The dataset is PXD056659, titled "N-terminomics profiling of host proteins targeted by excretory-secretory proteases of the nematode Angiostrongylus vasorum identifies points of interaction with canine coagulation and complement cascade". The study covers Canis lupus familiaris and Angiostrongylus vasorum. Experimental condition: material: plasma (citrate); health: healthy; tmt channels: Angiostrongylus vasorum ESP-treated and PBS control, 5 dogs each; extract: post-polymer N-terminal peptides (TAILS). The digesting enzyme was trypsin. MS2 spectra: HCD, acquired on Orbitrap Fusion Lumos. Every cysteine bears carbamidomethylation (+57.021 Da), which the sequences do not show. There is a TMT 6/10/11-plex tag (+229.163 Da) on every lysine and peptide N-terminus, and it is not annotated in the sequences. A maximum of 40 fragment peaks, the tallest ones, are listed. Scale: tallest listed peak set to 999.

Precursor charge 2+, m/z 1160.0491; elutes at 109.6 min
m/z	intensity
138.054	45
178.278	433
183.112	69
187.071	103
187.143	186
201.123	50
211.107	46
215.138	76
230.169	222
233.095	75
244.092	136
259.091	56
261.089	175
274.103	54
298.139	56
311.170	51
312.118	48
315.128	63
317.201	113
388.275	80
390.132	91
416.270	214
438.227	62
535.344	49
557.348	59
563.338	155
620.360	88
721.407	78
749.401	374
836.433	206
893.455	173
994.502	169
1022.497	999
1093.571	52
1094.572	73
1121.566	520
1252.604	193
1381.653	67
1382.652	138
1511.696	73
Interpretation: SVFGESGEVMEEADQVTLY
P(correct): 99%
Mods: only the fixed ones
Formula: C98[13C]4H156N21[15N]O37S
Monoisotopic mass: 2318.0827 Da
Precursor mass error: +0.4 ppm
Explained intensity: 82%
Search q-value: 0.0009
Cleavage: one end was not made by the enzyme
Fragment assignments:
m/z 183.112: int(VT-18)
m/z 187.071: int(GE)
m/z 187.143: int(TL-28)
m/z 201.123: int(VT)
m/z 215.138: int(TL)
m/z 230.169: cleaved tag
m/z 233.095: int(ME-28)
m/z 244.092: int(DQ)
m/z 259.091: int(EE)
m/z 261.089: int(ME)
m/z 274.103: int(GES)
m/z 315.128: int(ADQ)
m/z 317.201: b1
m/z 388.275: a2
m/z 390.132: int(MEE)
m/z 416.270: b2
m/z 535.344: a3
m/z 563.338: b3
m/z 620.360: b4
m/z 721.407: a5
m/z 749.401: b5
m/z 836.433: b6
m/z 893.455: b7
m/z 994.502: a8
m/z 1022.497: b8
m/z 1093.571: a9
m/z 1121.566: b9
m/z 1252.604: b10
m/z 1381.653: b11